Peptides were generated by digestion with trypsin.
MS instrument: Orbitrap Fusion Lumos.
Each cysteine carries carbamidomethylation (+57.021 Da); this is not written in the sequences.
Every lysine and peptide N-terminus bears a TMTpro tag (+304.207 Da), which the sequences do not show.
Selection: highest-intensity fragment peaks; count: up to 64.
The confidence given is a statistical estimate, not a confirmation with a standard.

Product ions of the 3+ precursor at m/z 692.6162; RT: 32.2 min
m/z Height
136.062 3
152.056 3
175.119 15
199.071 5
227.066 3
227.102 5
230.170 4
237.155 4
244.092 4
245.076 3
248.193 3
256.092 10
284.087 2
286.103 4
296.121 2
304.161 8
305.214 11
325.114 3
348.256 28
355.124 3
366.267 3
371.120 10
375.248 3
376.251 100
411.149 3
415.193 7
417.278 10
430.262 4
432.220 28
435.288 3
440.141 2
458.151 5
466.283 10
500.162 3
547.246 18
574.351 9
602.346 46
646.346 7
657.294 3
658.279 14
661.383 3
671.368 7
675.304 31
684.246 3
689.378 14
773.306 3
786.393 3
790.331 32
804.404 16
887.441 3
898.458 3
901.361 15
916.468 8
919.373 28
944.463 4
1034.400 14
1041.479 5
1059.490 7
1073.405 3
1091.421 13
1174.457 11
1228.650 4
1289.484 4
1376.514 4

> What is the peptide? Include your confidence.
APESDT[Phospho]GDEDQDQER
Reliability: 0.99

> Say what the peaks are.
175.119 y1, 227.066 int(DE-H2O), 227.102 int(PE), 244.092 int(DQ), 245.076 int(DE), 304.161 y2, 305.214 tag ion, 348.256 a1, 376.251 b1, 415.193 y3-NH3, 432.220 y3, 547.246 y4, 574.351 a3, 602.346 b3, 657.294 y5-H2O, 658.279 y5-NH3, 661.383 a4, 671.368 b4-H2O, 675.304 y5, 689.378 b4, 773.306 y6-NH3, 786.393 b5-H2O, 790.331 y6, 804.404 b5, 887.441 b6-H3PO4, 901.361 y7-H2O, 919.373 y7, 944.463 b7-H3PO4, 1034.400 y8, 1059.490 b8-H3PO4, 1073.405 y9-H2O, 1091.421 y9, 1174.457 y10-H3PO4, 1289.484 y11-H3PO4, 1376.514 y12-H3PO4

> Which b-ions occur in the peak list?
b1, b3, b4 and b5.

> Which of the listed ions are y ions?
y1, y2, y3, y4, y5, y6, y7, y8 and y9.

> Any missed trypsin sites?
No missed sites.